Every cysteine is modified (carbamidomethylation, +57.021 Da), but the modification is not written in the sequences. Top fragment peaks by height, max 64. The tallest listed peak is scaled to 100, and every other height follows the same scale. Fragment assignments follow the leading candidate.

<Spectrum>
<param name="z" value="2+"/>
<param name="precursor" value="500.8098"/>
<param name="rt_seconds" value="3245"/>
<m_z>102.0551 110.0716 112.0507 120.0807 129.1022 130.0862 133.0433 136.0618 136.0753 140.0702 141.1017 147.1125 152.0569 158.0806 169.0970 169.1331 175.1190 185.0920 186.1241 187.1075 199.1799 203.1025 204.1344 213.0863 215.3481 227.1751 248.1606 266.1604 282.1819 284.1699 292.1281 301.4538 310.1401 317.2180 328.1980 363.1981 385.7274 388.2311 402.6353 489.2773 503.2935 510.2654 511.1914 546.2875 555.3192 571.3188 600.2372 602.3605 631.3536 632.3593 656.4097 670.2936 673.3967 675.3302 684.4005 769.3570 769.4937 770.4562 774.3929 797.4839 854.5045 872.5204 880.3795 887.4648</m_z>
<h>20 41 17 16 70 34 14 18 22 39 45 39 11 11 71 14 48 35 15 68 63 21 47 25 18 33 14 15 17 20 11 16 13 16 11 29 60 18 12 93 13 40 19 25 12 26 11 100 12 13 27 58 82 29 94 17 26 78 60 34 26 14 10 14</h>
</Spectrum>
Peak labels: y(1) +K (147.1125); y(2) +G (204.1344); y(3) +I (317.2180); b(5) (571.3188); b(6) +L (684.4005); b(7) +I (797.4839); b(8) +G (854.5045); y(1)-H2O (129.1022); y(1)-NH3 (130.0862); y(2)-H2O (186.1241); y(2)-NH3 (187.1075); a(6) (656.4097); a(7) (769.4937); imm(E) (102.0551)
What it could be:
#1 RLEATLIGK - 70%
Observed mass: 999.605 Da

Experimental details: Sample origin: Sus scrofa domesticus. The proteins underwent trypsin digestion. Instrument: Q Exactive HF; fragmentation: HCD.